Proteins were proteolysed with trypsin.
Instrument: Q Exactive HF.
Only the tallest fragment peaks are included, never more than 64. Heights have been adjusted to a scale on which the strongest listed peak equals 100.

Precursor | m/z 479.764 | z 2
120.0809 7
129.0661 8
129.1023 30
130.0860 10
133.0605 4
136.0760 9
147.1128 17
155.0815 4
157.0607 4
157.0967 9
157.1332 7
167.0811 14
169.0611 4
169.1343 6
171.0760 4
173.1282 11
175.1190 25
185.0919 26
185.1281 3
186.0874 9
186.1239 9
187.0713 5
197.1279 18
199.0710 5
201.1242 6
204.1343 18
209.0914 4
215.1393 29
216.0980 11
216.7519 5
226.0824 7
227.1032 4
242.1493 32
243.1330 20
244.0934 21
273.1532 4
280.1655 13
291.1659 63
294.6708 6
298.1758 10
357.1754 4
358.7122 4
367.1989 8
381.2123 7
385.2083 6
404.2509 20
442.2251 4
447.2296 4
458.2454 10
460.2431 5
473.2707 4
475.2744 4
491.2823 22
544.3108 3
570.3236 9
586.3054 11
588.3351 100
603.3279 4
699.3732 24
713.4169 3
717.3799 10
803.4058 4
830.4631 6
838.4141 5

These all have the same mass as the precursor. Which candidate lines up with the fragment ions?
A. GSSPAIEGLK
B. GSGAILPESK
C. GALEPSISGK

(C)
Matched b and y ions stand at 1 for A, 2 for B and 11 for C.

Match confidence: very high
Assignments: 129.0661 [b2], 129.1023 [y1-H2O], 130.0860 [y1-NH3], 147.1128 [y1], 157.0967 [int PS-CO], 157.1332 [int AL-CO], 167.0811 [int PS-H2O], 173.1282 [int SI-CO], 185.0919 [int PS], 185.1281 [int AL], 186.1239 [y2-H2O], 201.1242 [int SI], 204.1343 [y2], 209.0914 [int EP-H2O], 215.1393 [int LE-CO], 227.1032 [int EP], 242.1493 [b3], 243.1330 [int LE], 273.1532 [y3-H2O], 280.1655 [int PSI-H2O], 291.1659 [y3], 294.6708 [y6++], 298.1758 [int PSI], 385.2083 [int PSIS], 404.2509 [y4], 473.2707 [y5-H2O], 491.2823 [y5], 570.3236 [y6-H2O], 588.3351 [y6], 699.3732 [y7-H2O], 717.3799 [y7], 830.4631 [y8]